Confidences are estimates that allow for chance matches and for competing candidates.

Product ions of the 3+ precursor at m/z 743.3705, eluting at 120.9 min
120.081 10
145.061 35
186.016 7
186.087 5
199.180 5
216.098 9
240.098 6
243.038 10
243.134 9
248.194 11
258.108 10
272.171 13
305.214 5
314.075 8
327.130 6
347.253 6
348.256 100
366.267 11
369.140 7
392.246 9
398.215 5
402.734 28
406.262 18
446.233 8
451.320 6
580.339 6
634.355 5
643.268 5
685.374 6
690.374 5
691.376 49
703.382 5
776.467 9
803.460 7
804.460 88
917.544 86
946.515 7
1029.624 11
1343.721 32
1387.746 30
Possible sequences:
1. [TMTpro]-TPMGLLLEALGQEQEAGS[Phospho] 90%
PTMs: a TMTpro tag on the N-terminus and phosphorylation on S18 | Theoretical neutral mass: 2227.0768 Da | Error: +5.8 ppm | Explained intensity: 51% | Backbone bonds with an ion: 8 of 17 | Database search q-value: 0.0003 | Organism: Rattus norvegicus | Precursor neutral mass: 2227.090 Da | Order not fixed by the main ion series: P2-M3, L7-E15
Assigned peaks:
120.081 10 unassigned
145.061 35 y2-H3PO4
186.016 7 y1
186.087 5 int(GQ)
199.180 5 unassigned
216.098 9 y3-H3PO4
240.098 6 int(QE-H2O)
243.038 10 y2
243.134 9 int(LE)
248.194 11 unassigned
258.108 10 int(QE)
272.171 13 unassigned
305.214 5 cleaved tag
314.075 8 y3
327.130 6 unassigned
347.253 6 unassigned
348.256 100 unassigned
366.267 11 unassigned
369.140 7 unassigned
392.246 9 unassigned
398.215 5 unassigned
402.734 28 unassigned
406.262 18 b1
446.233 8 unassigned
451.320 6 unassigned
580.339 6 unassigned
634.355 5 b3
643.268 5 unassigned
685.374 6 unassigned
690.374 5 unassigned
691.376 49 b4
703.382 5 unassigned
776.467 9 a5
803.460 7 unassigned
804.460 88 b5
917.544 86 b6
946.515 7 unassigned
1029.624 11 unassigned
1343.721 32 unassigned
1387.746 30 unassigned

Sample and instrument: Derived from Rattus norvegicus. Recorded for this sample: material: hippocampus; time: aged (70 weeks old at start); extract: phosphopeptide enrichment; tmt mix: ethanol gavage and water gavage rats; fraction: 5. The protease used was trypsin. Spectra were acquired on Q Exactive HF.